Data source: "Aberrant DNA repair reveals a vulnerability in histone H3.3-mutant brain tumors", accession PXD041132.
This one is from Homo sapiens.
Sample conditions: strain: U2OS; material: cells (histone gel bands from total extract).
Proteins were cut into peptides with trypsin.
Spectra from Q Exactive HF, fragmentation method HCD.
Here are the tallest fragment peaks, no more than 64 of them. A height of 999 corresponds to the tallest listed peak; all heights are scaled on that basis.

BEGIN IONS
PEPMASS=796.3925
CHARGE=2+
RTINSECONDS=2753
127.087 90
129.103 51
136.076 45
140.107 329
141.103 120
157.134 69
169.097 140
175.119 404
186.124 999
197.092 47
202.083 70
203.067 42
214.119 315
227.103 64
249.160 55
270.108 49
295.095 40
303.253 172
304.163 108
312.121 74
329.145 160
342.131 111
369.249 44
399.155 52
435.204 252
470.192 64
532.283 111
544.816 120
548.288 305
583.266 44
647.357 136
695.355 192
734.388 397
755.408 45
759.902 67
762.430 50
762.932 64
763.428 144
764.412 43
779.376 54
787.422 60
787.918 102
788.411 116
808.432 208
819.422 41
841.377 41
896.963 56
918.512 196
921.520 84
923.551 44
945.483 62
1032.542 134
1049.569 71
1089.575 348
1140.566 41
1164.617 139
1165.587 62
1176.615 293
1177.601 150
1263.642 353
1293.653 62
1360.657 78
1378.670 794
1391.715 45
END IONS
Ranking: {"NVDSSGNK(+56.03)SVLMER": "fairly confident"}
Formula: C64H110N20O25S; Theoretical neutral mass: 1590.7672 Da; Explained intensity: 58%; Bonds covered: 11 of 13; Source protein: Scaffold attachment factor B1 (SAFB, Q15424); Protein's organism: Homo sapiens; Measured neutral mass: 1590.770 Da; Order not fixed by the main ion series: N1-V2, G6-N7
What each peak is:
- 186.124: a2+
- 1378.670: y12+
- 175.119: y1+
- 734.388: y6+
- 1263.642: y11+
- 1089.575: y9+
- 214.119: b2+
- 548.288: y4+
- 1176.615: y10+
- 435.204: y3+
- 918.512: y7+
- 329.145: b3+
- 647.357: y5+
- 304.163: y2+
- 1360.657: y12-H2O+
- 312.121: b3-NH3+
- 399.155: b4-NH3+
- 197.092: b2-NH3+
- 203.067: internal DS
- 1140.566: b11-NH3+
- 841.377: b8-NH3+